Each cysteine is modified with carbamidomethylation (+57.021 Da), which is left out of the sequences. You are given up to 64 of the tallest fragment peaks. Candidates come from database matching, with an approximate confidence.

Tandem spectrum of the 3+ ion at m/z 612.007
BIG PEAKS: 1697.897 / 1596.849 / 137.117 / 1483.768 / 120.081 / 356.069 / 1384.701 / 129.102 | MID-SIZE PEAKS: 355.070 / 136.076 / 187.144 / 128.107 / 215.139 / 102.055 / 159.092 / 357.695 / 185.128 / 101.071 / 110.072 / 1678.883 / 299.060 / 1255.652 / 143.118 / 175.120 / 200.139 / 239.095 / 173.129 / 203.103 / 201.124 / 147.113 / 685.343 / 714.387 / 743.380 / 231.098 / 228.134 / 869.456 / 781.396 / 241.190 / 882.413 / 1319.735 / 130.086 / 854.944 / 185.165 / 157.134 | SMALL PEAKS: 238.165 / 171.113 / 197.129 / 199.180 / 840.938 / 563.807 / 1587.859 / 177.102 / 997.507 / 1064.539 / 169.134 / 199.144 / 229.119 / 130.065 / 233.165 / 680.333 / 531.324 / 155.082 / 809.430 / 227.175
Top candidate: K[Label:13C(6)15N(2)]TIVEELLADSEFR[Label:13C(6)15N(4)]R[Label:13C(6)15N(4)] (confidence 98%)
Protein match: Deoxynucleotidyltransferase terminal interacting protein 2 (DNTTIP2, A0A8V0ZY18)
Protein positions: 754-768
Matched peaks: y14 = 1697.897, y13 = 1596.849, b13 = 1483.768, imm(F) = 120.081, y11 = 1384.701, internal TI-CO = 187.144, internal TI = 215.139, imm(E) = 102.055, y5²⁺ = 357.695, y1 = 185.128, y10 = 1255.652, internal VE-CO = 201.124, y5 = 714.387, b2 = 238.165, internal TI-H2O = 197.129, internal LL-CO = 199.180, y14-NH3²⁺ = 840.938, y9²⁺ = 563.807, internal VE = 229.119, internal LL = 227.175

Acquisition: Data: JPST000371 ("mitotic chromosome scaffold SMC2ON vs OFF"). The sample is from Gallus gallus. The digesting enzyme was trypsin. The experiment used LTQ Orbitrap Velos as its mass spectrometer.